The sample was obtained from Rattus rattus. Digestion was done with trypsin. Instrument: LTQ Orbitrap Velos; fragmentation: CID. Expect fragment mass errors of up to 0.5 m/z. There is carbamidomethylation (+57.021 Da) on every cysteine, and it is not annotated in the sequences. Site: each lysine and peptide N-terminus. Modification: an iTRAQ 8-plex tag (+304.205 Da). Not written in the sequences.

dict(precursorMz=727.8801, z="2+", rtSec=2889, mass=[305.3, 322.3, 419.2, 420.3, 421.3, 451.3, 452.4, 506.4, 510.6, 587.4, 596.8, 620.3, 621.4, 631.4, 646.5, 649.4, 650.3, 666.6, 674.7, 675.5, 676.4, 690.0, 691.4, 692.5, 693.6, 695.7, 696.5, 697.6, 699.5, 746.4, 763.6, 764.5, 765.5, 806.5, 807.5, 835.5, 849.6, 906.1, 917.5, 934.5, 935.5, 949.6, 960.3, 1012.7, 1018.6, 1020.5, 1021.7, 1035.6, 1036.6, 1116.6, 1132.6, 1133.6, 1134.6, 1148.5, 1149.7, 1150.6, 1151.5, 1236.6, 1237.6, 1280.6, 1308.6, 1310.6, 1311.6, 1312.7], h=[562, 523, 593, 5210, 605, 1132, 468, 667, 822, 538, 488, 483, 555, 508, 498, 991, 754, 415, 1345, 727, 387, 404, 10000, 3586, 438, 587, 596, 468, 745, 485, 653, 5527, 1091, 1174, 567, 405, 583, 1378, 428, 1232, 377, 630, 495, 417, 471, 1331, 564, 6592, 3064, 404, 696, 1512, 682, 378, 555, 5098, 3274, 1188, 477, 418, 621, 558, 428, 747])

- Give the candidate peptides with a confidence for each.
  DTQDANAIFR
Probability: 99%

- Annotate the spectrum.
  691.4 = y6; 1035.6 = y9; 764.5 = b4; 420.3 = b1; 692.5 = y6 iso1; 1036.6 = y9 iso1; 1133.6 = b8; 1020.5 = b7; 934.5 = y8; 806.5 = y7; 765.5 = b4 iso1; 649.4 = b3; 1134.6 = b8 iso1; 506.4 = y4; 949.6 = b6; 421.3 = b1 iso1; 1021.7 = b7 iso1; 305.3 = y2-NH3; 621.4 = a3; 322.3 = y2; 631.4 = b3-H2O; 746.4 = b4-H2O; 1018.6 = y9-NH3; 917.5 = y8-NH3; 1280.6 = b9; 835.5 = b5; 1116.6 = b8-NH3; 935.5 = y8 iso1

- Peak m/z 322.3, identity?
  m/z 322.3 is labelled y2, which refers to the last 2 residues (FR), charge 1+.

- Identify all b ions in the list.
  b1, b3, b4, b5, b6, b7, b8 and b9.